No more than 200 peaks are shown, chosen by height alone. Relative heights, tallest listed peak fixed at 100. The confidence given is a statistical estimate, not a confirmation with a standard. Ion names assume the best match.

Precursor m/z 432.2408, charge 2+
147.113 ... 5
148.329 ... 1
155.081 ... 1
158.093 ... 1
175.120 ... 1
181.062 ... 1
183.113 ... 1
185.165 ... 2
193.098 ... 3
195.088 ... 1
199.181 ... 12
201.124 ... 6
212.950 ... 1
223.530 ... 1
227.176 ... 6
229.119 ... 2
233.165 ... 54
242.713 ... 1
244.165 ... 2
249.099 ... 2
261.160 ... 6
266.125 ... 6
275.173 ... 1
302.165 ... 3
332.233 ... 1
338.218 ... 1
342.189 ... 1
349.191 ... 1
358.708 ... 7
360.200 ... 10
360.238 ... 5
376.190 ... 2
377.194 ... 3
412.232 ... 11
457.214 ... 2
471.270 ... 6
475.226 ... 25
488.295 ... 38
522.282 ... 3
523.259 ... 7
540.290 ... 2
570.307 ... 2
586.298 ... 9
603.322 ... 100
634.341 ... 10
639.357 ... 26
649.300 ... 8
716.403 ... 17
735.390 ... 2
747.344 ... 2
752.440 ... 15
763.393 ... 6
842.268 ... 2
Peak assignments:
147.113	y(1) +K
360.238	y(3) +GR
488.295	y(4) +Q
603.322	y(5) +D
302.165	y(5)++
716.403	y(6) +I
358.708	y(6)++
261.160	b(2) +FI
376.190	b(3) +D
471.270	y(4)-NH3
586.298	y(5)-NH3
233.165	a(2)
201.124	int(ID-CO)
229.119	int(ID)
342.189	int(QGR)
457.214	int(DQGR)
Suggested sequence: FIDQGRK
Confidence: probable, 95%
PTMs: none
Formula: C38H62N12O11
Theoretical neutral mass: 862.4661 Da
Precursor mass error: +1.1 ppm
Explained intensity: 60%
Bond coverage: 5 of 6
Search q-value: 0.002
Precursor neutral mass: 862.467 Da
Residues whose order the peaks leave open: G5-R6

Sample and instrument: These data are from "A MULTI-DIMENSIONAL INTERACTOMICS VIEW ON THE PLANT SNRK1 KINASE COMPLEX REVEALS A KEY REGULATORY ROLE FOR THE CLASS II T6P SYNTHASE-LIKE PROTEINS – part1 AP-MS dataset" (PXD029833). This sample is of Arabidopsis thaliana origin. Peptides were generated by digestion with trypsin.